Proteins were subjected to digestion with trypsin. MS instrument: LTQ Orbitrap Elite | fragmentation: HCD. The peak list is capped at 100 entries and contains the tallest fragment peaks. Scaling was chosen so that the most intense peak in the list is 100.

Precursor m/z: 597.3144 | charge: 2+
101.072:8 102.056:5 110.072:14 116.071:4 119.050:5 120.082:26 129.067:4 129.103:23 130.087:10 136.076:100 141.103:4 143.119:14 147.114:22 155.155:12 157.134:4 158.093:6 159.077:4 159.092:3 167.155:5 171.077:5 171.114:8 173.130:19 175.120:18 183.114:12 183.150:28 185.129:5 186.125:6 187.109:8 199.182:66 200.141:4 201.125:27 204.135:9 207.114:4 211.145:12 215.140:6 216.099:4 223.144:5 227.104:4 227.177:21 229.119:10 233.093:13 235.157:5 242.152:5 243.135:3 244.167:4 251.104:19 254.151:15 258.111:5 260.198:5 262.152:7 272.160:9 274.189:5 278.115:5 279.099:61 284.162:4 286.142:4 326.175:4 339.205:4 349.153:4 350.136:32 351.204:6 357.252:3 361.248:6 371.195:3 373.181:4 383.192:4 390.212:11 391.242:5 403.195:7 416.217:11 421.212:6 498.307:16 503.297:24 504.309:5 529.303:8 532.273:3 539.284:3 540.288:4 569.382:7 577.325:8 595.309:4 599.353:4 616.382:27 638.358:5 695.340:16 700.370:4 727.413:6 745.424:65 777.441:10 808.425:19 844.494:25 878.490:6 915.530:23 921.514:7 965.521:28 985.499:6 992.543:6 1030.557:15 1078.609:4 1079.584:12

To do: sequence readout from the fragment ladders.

For the precursor at m/z 597.3144 in charge state 2+, the neutral mass is 1192.614 Da.

y ions read from the C-terminal end; the starting point is water plus a proton (19.018):
y1 175.120: +156.102 = R
y2 262.152: +87.032 = S
y3 390.212: +128.060 = Q
y4 503.297: +113.085 = L/I
y5 616.382: +113.085 = L/I
y6 745.424: +129.042 = E
y7 844.494: +99.070 = V
y8 915.530: +71.036 = A
y9 1030.557: +115.027 = a gap consistent with D
From the last y ion up to MH+: 163.06 = Y

b series (read from the N-terminus; start 1.007, a proton):
b2 279.099: +278.092 = possibly D + Y, or F + M, or M + M(+15.99)
b3 350.136: +71.037 = A

These steps get as far as Y(115.027 Da)AVELLQSR, leaving the gaps open. Each L may be isoleucine.

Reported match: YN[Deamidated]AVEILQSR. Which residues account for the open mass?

115.027: N[Deamidated], 115.027 by calculation
Calculated mass 1192.609 Da; observed 1192.614 Da.

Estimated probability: 99%
Fragment annotation: imm. Q 101.072, imm. E 102.056, imm. Y 136.076, y1-NH3 158.093, y1 175.120, a2 251.104, y2 262.152, b2 279.099, int(N[Deamidated]AV) 286.142, b3 350.136, y3-NH3 373.181, y3 390.212, y4 503.297, y5-NH3 599.353, y5 616.382, y6-H2O 727.413, y6 745.424, y7 844.494, y8 915.530, y9 1030.557